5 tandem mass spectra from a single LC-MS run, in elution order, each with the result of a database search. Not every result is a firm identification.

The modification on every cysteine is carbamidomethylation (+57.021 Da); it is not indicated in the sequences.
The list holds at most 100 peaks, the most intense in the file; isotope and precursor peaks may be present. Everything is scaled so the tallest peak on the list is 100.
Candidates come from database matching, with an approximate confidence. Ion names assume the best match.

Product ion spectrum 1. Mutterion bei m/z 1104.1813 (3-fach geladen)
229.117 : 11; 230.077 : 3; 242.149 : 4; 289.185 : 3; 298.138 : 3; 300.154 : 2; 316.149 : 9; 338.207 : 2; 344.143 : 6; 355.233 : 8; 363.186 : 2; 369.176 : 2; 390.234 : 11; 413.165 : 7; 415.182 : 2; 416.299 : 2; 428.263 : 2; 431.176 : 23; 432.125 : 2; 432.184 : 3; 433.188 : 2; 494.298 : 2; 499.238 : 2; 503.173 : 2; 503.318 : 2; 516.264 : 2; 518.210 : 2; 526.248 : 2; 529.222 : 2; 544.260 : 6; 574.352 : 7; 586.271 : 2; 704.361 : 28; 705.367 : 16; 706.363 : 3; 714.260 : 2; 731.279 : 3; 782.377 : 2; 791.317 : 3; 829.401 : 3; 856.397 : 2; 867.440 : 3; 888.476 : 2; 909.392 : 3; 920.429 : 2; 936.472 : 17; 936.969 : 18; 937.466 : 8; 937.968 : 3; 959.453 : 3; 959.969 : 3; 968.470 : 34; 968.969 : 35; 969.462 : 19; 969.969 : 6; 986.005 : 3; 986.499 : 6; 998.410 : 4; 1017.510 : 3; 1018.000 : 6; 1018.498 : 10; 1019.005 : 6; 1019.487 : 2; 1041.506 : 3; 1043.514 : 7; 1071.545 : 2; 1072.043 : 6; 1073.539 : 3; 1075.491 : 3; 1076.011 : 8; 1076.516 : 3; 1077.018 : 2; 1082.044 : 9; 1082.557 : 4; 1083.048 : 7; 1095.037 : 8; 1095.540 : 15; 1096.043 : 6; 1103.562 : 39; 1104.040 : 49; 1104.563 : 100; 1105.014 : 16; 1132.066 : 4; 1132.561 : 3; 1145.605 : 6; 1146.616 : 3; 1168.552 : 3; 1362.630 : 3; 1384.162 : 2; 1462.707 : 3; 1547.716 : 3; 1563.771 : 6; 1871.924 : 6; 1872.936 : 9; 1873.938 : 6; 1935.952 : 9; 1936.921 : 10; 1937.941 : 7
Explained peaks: 289.19 = y3, 390.23 = y4, 503.32 = y5, 574.35 = y6, 888.48 = y9, 1017.51 = y10, 1145.61 = y11, 1563.77 = y15, 1935.95 = y18, 968.47 = y18 2+, 1018.00 = y19 2+, 1132.07 = y21 2+, 316.15 = b3, 431.18 = b4, 544.26 = b5, 1871.92 = y18-CH4SO, 936.47 = y18-CH4SO 2+, 959.45 = y18-H2O 2+, 959.97 = y18-NH3 2+, 986.01 = y19-CH4SO 2+, 298.14 = b3-H2O, 413.17 = b4-H2O, 526.25 = b5-H2O, 516.26 = a5, 300.15 = int DAL, 344.14 = int DLD, 415.18 = int DALD, 432.18 = b4 isotope, 433.19 = b4 2nd isotope, 936.97 = y18-CH4SO 2+ isotope, 937.47 = y18-CH4SO 2+ 2nd isotope, 937.97 = y18-CH4SO 2+ 3rd isotope, 968.97 = y18 2+ isotope, 969.46 = y18 2+ 2nd isotope, 969.97 = y18 2+ 3rd isotope, 986.50 = y19-CH4SO 2+ isotope, 1018.50 = y19 2+ isotope, 1019.01 = y19 2+ 2nd isotope, 1132.56 = y21 2+ isotope, 1146.62 = y11 isotope, 1872.94 = y18-CH4SO isotope, 1873.94 = y18-CH4SO 2nd isotope
Match: SDLDLSDNDALDVPQM(ox)TTTDKENAEALTAAK with an M+2 precursor, low; alternatively SDLDLSDN(deam)DALDVPQM(ox)TTTDKENAEALTAAK with an M+1 precursor, very low
A deamidated peptide is hard to tell from a heavier isotope of the unmodified one.
Species: Dreissena polymorpha; Neutral mass: 3309.522 Da (M+2 peak)

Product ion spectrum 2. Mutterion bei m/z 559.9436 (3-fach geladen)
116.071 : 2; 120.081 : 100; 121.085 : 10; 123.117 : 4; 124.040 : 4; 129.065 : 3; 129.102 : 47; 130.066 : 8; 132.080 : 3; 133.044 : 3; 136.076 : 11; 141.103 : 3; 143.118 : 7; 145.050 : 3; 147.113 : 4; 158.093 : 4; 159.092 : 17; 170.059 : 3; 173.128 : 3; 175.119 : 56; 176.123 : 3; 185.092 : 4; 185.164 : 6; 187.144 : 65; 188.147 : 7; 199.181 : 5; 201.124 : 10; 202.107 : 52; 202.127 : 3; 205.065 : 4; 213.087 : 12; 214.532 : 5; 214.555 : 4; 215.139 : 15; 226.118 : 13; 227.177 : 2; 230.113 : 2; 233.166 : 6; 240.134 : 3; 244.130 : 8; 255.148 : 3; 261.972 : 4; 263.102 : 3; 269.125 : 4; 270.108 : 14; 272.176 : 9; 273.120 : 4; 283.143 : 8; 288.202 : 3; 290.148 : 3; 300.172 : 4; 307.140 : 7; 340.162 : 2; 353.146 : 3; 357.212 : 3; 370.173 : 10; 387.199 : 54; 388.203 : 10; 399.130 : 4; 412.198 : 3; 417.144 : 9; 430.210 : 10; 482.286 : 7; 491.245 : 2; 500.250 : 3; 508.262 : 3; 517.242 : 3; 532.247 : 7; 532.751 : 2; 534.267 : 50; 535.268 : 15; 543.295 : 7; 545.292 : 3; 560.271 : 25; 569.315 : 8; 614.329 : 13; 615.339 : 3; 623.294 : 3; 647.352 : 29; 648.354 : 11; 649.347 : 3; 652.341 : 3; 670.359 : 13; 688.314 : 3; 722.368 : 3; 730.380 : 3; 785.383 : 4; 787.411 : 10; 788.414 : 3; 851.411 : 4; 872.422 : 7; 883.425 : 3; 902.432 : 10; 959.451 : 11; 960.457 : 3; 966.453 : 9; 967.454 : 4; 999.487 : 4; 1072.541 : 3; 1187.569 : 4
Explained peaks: 175.12 = y1, 290.15 = y2, 387.20 = y3, 534.27 = y4, 647.35 = y5, 851.41 = y7, 532.25 = y9 2+, 244.13 = b2, 430.21 = b3, 543.30 = b4, 614.33 = b5, 883.43 = b8, 158.09 = y1-NH3, 273.12 = y2-NH3, 370.17 = y3-NH3, 517.24 = y4-NH3, 787.41 = y7-CH4SO, 902.43 = y8-CH4SO, 999.49 = y9-CH4SO, 500.25 = y9-CH4SO 2+, 226.12 = b2-H2O, 412.20 = b3-H2O, 185.09 = int PD-CO, 205.07 = int GM(ox), 213.09 = int PD, 270.11 = int PDG, 272.18 = int WL-CO, 300.17 = int WL, 417.14 = int PDGM(ox), 120.08 = F immonium, 159.09 = W immonium, 121.09 = F immonium isotope, 176.12 = y1 isotope, 388.20 = y3 isotope, 532.75 = y9 2+ isotope, 535.27 = y4 isotope, 648.35 = y5 isotope, 788.41 = y7-CH4SO isotope
Match: DKWLAPDGM(ox)IFPDR with an M+1 precursor, very high
Chemical formula: C76H113N19O22S; Monoisotopic mass: 1675.8028 Da; Explained intensity: 54%; Species: Dreissena polymorpha; Neutral mass: 1676.809 Da (M+1 peak)

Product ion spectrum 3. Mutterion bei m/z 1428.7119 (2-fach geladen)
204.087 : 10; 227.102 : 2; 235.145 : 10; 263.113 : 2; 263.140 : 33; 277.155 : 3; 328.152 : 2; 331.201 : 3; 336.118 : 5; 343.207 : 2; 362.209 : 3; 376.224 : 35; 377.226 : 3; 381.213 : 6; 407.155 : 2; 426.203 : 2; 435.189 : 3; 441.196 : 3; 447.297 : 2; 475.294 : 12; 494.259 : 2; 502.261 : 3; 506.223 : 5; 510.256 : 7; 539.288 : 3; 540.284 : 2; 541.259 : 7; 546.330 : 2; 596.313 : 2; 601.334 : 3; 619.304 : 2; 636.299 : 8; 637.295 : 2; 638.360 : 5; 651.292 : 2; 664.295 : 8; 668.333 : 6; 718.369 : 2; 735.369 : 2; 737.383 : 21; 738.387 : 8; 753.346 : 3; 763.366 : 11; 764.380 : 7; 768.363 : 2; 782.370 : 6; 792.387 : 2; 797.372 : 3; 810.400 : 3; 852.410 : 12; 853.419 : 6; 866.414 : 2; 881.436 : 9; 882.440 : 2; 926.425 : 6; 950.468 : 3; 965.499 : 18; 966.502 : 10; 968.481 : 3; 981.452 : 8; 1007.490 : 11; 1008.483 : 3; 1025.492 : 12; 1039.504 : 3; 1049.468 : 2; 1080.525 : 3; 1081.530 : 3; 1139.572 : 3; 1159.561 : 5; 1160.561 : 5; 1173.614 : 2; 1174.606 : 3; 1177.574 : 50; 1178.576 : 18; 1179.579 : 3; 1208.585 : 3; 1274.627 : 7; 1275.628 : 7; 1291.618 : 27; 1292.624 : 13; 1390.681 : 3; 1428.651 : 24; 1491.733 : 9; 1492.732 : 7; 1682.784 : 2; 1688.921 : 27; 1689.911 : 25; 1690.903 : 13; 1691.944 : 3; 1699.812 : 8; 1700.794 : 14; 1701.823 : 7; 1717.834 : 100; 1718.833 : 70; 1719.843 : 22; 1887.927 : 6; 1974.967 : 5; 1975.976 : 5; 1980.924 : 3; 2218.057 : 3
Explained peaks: 381.21 = y3, 510.26 = y4, 737.38 = y6, 852.41 = y7, 965.50 = y8, 1080.53 = y9, 1177.57 = y10, 1291.62 = y11, 1390.68 = y12, 1491.73 = y13, 1717.83 = y15, 1887.93 = y17, 1974.97 = y18, 2218.06 = y21, 263.14 = b2, 376.22 = b3, 475.29 = b4, 638.36 = b5, 810.40 = b7, 881.44 = b8, 968.48 = b9, 1025.49 = b10, 277.16 = y2-NH3, 1159.56 = y10-H2O, 1699.81 = y15-H2O, 1700.79 = y15-NH3, 792.39 = b7-H2O, 950.47 = b9-H2O, 1007.49 = b10-H2O, 235.15 = a2, 447.30 = a4, 227.10 = int PE, 328.15 = int PET, 336.12 = int YGD, 407.16 = int YGDA, 435.19 = int VYGD, 441.20 = int PDLD, 539.29 = int YIVY, 541.26 = int PETVN, 377.23 = b3 isotope, 738.39 = y6 isotope, 853.42 = y7 isotope, 882.44 = b8 isotope, 966.50 = y8 isotope, 1081.53 = y9 isotope, 1160.56 = y10-H2O isotope, 1178.58 = y10 isotope, 1179.58 = y10 2nd isotope, 1292.62 = y11 isotope, 1492.73 = y13 isotope, 1718.83 = y15 isotope, 1719.84 = y15 2nd isotope, 1975.98 = y18 isotope
Match: VYIVYGDASGIPETVNPDLDNLESFK with an M+1 precursor, very high
Chemical formula: C129H195N29O44; Monoisotopic mass: 2854.3913 Da; Explained intensity: 71%; Species: Dreissena polymorpha; Neutral mass: 2855.409 Da (M+1 peak)

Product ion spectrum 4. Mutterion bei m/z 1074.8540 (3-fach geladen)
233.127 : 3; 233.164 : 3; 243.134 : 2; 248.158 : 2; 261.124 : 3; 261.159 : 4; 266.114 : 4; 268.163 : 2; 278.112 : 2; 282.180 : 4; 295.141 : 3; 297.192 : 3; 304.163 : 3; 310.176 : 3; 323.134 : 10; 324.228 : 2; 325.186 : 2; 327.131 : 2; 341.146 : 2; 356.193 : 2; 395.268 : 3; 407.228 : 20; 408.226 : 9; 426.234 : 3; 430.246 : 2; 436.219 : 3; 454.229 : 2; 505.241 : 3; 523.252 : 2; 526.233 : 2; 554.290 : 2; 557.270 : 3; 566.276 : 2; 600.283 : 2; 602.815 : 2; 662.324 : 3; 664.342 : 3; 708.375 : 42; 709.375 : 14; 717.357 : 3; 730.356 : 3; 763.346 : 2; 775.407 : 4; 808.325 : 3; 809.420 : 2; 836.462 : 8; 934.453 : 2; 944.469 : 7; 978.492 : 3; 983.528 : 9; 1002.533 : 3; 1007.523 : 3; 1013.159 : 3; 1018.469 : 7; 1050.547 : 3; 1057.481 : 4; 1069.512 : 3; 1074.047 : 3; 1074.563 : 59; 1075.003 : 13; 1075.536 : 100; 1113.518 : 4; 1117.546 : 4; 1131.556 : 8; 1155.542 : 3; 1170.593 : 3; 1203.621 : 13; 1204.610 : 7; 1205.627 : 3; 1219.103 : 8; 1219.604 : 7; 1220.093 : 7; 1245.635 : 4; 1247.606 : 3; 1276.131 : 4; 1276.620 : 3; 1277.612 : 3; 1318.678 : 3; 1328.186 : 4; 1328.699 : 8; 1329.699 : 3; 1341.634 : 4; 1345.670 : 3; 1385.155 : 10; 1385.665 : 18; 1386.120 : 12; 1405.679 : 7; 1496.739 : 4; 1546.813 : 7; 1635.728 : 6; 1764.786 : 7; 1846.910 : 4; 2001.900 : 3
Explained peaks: none made
Match: no reliable match
Neutral mass: 3221.540 Da

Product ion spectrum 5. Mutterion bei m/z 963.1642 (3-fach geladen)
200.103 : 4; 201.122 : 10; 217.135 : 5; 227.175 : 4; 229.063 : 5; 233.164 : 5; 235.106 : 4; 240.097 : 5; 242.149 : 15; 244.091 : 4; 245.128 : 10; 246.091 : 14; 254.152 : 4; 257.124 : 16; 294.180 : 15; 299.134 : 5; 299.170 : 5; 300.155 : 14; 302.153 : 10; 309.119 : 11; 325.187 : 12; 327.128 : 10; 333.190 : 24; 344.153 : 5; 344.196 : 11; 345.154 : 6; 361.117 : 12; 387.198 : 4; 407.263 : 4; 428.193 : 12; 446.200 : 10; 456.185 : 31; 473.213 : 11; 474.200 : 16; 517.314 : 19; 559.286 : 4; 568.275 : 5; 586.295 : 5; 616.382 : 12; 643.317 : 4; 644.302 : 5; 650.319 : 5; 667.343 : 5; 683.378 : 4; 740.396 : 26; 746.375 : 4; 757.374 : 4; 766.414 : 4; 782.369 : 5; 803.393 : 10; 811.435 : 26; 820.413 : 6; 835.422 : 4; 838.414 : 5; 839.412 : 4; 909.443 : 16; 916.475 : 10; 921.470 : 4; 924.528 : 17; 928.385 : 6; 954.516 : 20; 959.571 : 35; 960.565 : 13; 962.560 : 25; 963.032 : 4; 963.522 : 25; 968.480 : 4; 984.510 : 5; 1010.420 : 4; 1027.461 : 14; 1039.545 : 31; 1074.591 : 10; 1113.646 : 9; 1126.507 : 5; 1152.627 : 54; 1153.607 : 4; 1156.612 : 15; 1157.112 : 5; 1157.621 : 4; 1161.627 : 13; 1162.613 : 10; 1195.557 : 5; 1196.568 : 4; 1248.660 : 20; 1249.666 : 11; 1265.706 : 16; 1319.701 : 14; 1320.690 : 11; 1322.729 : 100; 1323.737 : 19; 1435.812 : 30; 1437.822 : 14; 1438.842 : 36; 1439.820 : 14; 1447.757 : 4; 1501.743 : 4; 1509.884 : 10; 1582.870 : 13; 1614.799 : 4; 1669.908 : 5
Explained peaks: 333.19 = y2, 517.31 = y4, 616.38 = y5, 959.57 = y8, 1074.59 = y9, 1161.63 = y10, 1248.66 = y11, 1319.70 = y12, 1447.76 = y13, 246.09 = b2, 361.12 = b3, 928.39 = b8, 229.06 = b2-NH3, 1010.42 = b9-NH3, 1249.67 = y11 isotope
Match: NMDPLNENVVSLLQASSDPFVVAIWK with an M+1 precursor, very high
Chemical formula: C130H204N32O40S; Monoisotopic mass: 2885.4633 Da; Explained intensity: 17%; Species: Dreissena polymorpha; Neutral mass: 2886.471 Da (M+1 peak)

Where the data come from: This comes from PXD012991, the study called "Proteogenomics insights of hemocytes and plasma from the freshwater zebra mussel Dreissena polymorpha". The sample comes from Dreissena polymorpha. Digestion was done with trypsin. The instrument used was Q Exactive.